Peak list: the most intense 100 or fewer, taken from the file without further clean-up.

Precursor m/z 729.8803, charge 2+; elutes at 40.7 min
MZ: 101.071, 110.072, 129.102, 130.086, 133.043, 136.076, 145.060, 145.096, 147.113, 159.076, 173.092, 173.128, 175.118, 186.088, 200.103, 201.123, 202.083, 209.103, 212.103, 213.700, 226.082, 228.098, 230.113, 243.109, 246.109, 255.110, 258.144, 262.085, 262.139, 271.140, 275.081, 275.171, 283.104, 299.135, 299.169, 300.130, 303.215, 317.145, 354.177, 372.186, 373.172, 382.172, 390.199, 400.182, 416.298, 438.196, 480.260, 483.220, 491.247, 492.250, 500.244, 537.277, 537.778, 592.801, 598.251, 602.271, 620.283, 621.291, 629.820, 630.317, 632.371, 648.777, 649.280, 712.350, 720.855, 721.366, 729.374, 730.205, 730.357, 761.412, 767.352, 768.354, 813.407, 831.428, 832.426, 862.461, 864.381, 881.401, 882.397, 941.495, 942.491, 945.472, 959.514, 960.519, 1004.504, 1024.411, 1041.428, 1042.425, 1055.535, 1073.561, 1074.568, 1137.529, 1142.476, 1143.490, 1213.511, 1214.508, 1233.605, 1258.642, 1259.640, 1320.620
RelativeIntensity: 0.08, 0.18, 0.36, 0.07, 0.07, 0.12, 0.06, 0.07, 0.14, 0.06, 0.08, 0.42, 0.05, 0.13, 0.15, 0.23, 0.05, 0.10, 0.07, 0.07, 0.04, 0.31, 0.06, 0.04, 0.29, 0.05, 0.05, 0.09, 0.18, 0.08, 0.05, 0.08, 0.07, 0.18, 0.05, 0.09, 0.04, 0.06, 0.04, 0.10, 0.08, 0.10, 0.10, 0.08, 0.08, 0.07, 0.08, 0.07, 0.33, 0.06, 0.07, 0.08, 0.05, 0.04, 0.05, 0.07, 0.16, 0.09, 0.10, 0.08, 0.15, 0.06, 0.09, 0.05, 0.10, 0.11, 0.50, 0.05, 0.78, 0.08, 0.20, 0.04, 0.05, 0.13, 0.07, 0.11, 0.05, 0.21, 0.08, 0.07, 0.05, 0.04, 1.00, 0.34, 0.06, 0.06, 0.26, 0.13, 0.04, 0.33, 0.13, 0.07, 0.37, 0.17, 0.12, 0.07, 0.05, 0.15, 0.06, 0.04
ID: SLGQNPTESEIRK (99%)
Elemental formula: C60H103N19O23 | Calculated monoisotopic mass: 1457.7474 Da | Precursor error: -0.9 ppm | Share of listed intensity explained: 37% | Bonds covered: 10 of 12 | From protein: EF-hand domain-containing protein (DPMN_078217, A0A9D4BQB1) | Protein positions: 38-50 | Neutral mass: 1457.746 Da | Residues the ladder does not order: S1-L2, S9-E10
Peak annotations:
| m/z | ion |
|---|---|
| 147.113 | y1 |
| 303.215 | y2 |
| 416.298 | y3 |
| 632.371 | y5 |
| 761.412 | y6 |
| 862.461 | y7 |
| 959.514 | y8 |
| 480.260 | y8++ |
| 1073.561 | y9 |
| 537.277 | y9++ |
| 1258.642 | y11 |
| 629.820 | y11++ |
| 201.123 | b2 |
| 258.144 | b3 |
| 500.244 | b5 |
| 129.102 | y1-H2O |
| 130.086 | y1-NH3 |
| 941.495 | y8-H2O |
| 1055.535 | y9-H2O |
| 592.801 | y10-NH3++ |
| 483.220 | b5-NH3 |
| 173.128 | a2 |
| 721.366 | parent-NH3++ |
| 299.169 | int. LGQ |
| 300.130 | int. GQN |
| 101.071 | imm Q |
| 537.778 | y9++ isotope |
| 630.317 | y11++ isotope |
| 942.491 | y8-H2O isotope |
| 960.519 | y8 isotope |
| 1074.568 | y9 isotope |
| 1259.640 | y11 isotope |

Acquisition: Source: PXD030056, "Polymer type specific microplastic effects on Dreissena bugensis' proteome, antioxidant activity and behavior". Sample species: Dreissena rostriformis bugensis. Conditions of this sample: material: digestive gland. The peptides result from digestion with trypsin. Instrument for these spectra: Q Exactive HF-X.